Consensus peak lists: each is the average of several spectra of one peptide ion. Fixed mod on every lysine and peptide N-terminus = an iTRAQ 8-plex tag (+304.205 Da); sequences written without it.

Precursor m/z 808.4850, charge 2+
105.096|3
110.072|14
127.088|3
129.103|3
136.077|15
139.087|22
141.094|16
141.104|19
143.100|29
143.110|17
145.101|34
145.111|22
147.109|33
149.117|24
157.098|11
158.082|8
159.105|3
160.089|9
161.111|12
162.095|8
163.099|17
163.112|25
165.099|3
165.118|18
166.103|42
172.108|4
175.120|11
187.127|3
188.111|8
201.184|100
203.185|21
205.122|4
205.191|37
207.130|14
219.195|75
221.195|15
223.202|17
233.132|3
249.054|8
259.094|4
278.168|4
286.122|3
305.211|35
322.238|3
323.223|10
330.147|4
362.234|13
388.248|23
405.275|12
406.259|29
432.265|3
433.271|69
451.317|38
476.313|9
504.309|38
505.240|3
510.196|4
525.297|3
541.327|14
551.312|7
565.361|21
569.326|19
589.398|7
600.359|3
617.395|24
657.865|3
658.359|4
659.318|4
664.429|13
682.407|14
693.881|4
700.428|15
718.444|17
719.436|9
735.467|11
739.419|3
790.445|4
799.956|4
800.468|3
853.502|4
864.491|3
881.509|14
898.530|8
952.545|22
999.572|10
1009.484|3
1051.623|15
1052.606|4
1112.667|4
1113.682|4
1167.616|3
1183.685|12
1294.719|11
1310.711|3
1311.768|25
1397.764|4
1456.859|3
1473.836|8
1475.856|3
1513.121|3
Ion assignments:
b1: 433.271
y1: 451.317
b2: 504.309
cleaved tag: 305.211
b3: 617.395
b6: 952.545
y2: 565.361
b4: 718.444
imm Y: 136.077
b4-H2O: 700.428
b7: 1051.623
b5: 881.509
y3: 664.429
a1: 405.275
y8: 1183.685
y4: 735.467
y6: 999.572
a2: 476.313
b4 iso1: 719.436
y5: 898.530
a3: 589.398
y7 iso1: 1113.682
y7: 1112.667
precursor-NH3^2+: 799.956
a5: 853.502
precursor-NH3^2+ iso1: 800.468
b5-NH3: 864.491
b3-NH3: 600.359
Proposed sequence: QALTYAVNK
How sure: 99%
Mods: only the fixed ones | Monoisotopic mass: 1614.9555 Da | Matched intensity: 31% | Species: Escherichia coli

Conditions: Sample: Escherichia coli. The spectra were recorded with HCD fragmentation.